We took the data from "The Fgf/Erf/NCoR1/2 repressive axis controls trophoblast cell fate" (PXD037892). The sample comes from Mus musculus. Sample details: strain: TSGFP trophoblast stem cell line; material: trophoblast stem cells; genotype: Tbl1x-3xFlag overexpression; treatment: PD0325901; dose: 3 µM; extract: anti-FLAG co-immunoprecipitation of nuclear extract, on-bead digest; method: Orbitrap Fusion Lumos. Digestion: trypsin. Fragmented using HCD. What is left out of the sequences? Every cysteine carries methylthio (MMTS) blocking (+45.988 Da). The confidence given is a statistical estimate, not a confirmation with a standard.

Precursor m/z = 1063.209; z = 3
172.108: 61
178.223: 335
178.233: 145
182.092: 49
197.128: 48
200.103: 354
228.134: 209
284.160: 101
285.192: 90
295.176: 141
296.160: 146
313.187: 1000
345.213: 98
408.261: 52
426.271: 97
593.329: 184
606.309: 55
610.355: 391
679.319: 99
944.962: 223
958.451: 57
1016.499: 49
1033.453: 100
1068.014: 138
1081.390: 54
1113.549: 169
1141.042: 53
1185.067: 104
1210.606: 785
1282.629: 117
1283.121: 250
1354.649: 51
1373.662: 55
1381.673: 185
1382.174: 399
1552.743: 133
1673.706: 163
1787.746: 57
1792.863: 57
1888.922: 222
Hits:
1. QALLPTPVSFGSTPPSPYHPPPQSEQVNSK | 0.90
Theoretical neutral mass: 3186.5986 Da; Explained intensity: 69%; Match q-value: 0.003; Protein match: YLP motif-containing protein 1 (Ylpm1, Q9R0I7); Position in protein: 628-657
Assigned peaks:
m/z 172.108: a2
m/z 182.092: b2-H2O
m/z 197.128: PV internal
m/z 200.103: b2
m/z 228.134: QV internal
m/z 284.160: PVS internal
m/z 285.192: a3
m/z 295.176: b3-H2O
m/z 296.160: b3-NH3
m/z 313.187: b3
m/z 408.261: b4-H2O
m/z 426.271: b4
m/z 679.319: PPSPYH internal
m/z 944.962: y17^2
m/z 1016.499: y9
m/z 1113.549: y10
m/z 1141.042: y21^2
m/z 1210.606: y11
m/z 1282.629: y24^2
m/z 1283.121: y24^2 M+1
m/z 1381.673: y26^2
m/z 1382.174: y26^2 M+1
m/z 1888.922: y17